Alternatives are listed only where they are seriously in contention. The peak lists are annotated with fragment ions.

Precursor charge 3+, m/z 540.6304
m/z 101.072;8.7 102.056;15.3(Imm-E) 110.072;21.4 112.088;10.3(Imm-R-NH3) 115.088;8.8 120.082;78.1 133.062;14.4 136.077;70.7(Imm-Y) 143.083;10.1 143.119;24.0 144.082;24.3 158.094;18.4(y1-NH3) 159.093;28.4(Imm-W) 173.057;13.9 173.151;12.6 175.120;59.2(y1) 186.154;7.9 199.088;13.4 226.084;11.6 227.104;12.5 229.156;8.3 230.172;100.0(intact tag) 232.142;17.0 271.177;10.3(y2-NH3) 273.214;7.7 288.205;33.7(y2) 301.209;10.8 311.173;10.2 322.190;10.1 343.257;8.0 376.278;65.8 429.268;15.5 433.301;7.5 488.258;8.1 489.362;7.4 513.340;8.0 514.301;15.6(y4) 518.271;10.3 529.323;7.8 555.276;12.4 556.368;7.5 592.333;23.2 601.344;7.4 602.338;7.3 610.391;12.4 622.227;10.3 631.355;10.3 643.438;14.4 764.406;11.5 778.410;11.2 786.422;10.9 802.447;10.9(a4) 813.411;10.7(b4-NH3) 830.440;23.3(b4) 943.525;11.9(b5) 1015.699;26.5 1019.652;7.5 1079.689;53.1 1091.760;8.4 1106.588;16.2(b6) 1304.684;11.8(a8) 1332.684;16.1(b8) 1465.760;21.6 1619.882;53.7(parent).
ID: (tmt)-WREEIYPQ(deam)LR
Match confidence: very strong
Close rivals: n/a
PTMs: a TMT 6/10/11-plex tag on the N-terminus and deamidation on Q8; Monoisotopic mass: 1618.8670 Da; Error: +1.4 ppm; Bonds covered: 5 of 9; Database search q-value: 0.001; From protein: Intracellular poly(3-hydroxybutyrate) depolymerase (phaZ1, Q0KCI0); Location: 397-406; Organism: Cupriavidus necator; Neutral mass: 1618.869 Da; Order not fixed by the main ion series: W1-E4, P7-Q8

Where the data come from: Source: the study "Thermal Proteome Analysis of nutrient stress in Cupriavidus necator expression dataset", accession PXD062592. The sample material stems from Cupriavidus necator H16. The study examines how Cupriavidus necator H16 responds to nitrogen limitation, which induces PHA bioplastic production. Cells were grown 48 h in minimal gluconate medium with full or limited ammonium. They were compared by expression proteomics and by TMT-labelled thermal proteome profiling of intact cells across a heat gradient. The sample: strain: H16; material: cells. Digest: trypsin. The instrument in this experiment was Q Exactive. Fragment peaks have been charge-reduced to 1+ wherever their charge could be determined.